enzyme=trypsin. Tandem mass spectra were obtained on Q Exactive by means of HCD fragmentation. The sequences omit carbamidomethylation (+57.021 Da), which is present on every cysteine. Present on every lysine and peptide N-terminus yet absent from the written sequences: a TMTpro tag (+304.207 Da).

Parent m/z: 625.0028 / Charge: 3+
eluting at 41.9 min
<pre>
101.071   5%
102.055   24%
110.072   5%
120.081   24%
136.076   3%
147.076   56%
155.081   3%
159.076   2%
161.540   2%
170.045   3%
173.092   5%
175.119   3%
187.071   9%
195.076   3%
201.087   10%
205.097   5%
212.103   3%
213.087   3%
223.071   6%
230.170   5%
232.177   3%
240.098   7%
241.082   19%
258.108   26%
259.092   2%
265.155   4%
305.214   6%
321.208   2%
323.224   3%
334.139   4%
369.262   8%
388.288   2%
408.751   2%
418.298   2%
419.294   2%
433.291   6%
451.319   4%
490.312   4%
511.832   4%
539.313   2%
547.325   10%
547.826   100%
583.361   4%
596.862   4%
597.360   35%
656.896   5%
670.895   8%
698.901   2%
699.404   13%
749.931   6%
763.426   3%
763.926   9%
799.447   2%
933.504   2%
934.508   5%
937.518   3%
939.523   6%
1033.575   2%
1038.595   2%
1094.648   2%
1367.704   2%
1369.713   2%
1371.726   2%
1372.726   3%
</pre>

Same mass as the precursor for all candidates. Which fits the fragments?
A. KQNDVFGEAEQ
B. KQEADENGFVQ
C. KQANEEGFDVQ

Option A: KQNDVFGEAEQ.

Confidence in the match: confident
Labelled peaks:
547.826	b4++
147.076	y1
597.360	b5++
258.108	y2-H2O
102.055	immonium E
120.081	immonium F
699.404	b7++
201.087	int. EA
763.926	b8++
187.071	int. GE
369.262	b1++
670.895	b6++
433.291	b2++
305.214	cleaved tag
101.071	immonium Q
173.092	int. EA-CO
205.097	int. FG
490.312	b3++
334.139	int. FGE
159.076	int. GE-CO
799.447	b9++
539.313	b4-NH3++
1094.648	b4
259.092	y2-NH3